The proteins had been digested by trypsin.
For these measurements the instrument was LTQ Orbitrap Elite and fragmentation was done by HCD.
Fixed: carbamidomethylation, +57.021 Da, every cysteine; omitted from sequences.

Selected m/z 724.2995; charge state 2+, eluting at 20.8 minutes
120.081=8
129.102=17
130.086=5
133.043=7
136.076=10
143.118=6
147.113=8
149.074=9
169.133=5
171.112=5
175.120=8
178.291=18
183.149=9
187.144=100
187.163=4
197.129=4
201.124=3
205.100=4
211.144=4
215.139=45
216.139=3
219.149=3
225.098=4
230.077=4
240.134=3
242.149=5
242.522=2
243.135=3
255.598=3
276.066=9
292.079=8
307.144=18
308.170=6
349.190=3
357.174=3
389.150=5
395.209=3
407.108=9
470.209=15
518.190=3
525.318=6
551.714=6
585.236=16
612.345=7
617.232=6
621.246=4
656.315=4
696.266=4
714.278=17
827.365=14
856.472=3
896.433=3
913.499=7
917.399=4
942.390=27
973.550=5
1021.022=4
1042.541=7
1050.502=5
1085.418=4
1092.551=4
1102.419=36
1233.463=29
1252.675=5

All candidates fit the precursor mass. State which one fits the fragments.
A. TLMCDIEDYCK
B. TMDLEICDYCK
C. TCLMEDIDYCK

Candidate A.

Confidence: 99%
Labelled peaks: {"187.144": "a2", "215.139": "b2", "1102.419": "y8", "1233.463": "y9", "942.390": "y7", "307.144": "y2", "714.278": "y5", "129.102": "y1-H2O", "585.236": "y4", "470.209": "y3", "827.365": "y6", "136.076": "immonium Y", "407.108": "int. MCD", "276.066": "int. CD", "147.113": "y1", "292.079": "int. MC", "133.043": "immonium C(cam)", "617.232": "y9^2", "551.714": "y8^2", "389.150": "int. CDI", "130.086": "y1-NH3", "696.266": "y5-H2O", "621.246": "b5", "197.129": "b2-H2O", "518.190": "int. CDIE", "243.135": "int. IE"}